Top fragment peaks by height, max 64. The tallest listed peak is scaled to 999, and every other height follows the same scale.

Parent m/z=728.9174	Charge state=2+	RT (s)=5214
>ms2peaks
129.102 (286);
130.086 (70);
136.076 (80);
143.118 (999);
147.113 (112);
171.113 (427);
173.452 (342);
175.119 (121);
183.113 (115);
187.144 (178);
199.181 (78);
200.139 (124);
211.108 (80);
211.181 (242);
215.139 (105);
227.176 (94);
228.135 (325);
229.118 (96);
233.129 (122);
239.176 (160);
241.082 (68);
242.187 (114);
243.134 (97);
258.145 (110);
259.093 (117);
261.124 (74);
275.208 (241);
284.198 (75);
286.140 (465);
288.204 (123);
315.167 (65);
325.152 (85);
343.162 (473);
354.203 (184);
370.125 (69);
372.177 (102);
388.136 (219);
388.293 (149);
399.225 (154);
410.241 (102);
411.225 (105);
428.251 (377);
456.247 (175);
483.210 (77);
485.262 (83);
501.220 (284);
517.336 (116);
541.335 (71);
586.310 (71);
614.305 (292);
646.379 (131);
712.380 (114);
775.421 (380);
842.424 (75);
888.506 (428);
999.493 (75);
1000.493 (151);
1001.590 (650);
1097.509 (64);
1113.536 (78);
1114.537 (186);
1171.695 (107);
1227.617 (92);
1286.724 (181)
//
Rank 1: GIDGILIEEEIKK
ID confidence: high
Modified residues: none | Molecular formula: C65H113N15O22 | Cleavages seen: 11 of 12 | Protein's organism: Fusobacterium nucleatum | Order taken from the database: G1-I2
Annotation: {"y1-18": 129.102, "y1-17": 130.086, "a2": 143.118, "y1": 147.113, "b2": 171.113, "int. IL-28": 199.181, "int. IE-28": 215.139, "int. IL": 227.176, "int. ID": 229.118, "int. EE-18": 241.082, "int. IK": 242.187, "int. IE": 243.134, "a3": 258.145, "int. EE": 259.093, "y2": 275.208, "int. GIL": 284.198, "b3": 286.140, "a4": 315.167, "b4-18": 325.152, "b4": 343.162, "int. EEE-18": 370.125, "int. IEE": 372.177, "int. EEE": 388.136, "y3": 388.293, "int. IDGI": 399.225, "a5": 428.251, "b5": 456.247, "int. LIEE": 485.262, "int. IEEE": 501.220, "y4": 517.336, "y5": 646.379, "y6": 775.421, "y7": 888.506, "y8": 1001.590, "y10": 1171.695, "y11": 1286.724}

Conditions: Species sampled: Fusobacterium nucleatum subsp. nucleatum ATCC 23726. Experimental condition: strain: ATCC 23726; material: cells; genome: NZ_CP028109.1. Proteolysis: trypsin. Which instrument and fragmentation? Orbitrap Fusion and HCD.